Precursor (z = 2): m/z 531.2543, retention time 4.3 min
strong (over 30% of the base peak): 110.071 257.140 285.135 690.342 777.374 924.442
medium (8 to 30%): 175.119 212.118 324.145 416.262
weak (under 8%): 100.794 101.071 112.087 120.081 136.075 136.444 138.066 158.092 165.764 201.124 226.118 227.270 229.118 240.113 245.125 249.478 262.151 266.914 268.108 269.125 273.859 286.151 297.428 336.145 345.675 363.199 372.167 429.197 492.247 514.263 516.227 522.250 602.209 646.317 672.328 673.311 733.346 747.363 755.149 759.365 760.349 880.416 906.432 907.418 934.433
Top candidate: HFSPTETSR
Confidence: 0.99
Calculated monoisotopic mass: 1060.4938 Da
Precursor mass error: +0.3 ppm
Explained intensity: 79%
Bond coverage: 7 of 8
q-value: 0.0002
Peptide ends: one end was not made by the enzyme
Explained peaks:
110.071,H immonium
112.087,R-NH3 immonium
120.081,F immonium
158.092,y1-NH3
175.119,y1
245.125,y2-NH3
257.140,a2
262.151,y2
285.135,b2
345.675,y6++
363.199,y3
372.167,b3
429.197,internal PTET
492.247,y4
516.227,internal PTETS
522.250,precursor-H2O++
672.328,y6-H2O
673.311,y6-NH3
690.342,y6
759.365,y7-H2O
760.349,y7-NH3
777.374,y7
906.432,y8-H2O
907.418,y8-NH3
924.442,y8

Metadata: Proteolytic enzyme: trypsin. Fragmentation by HCD.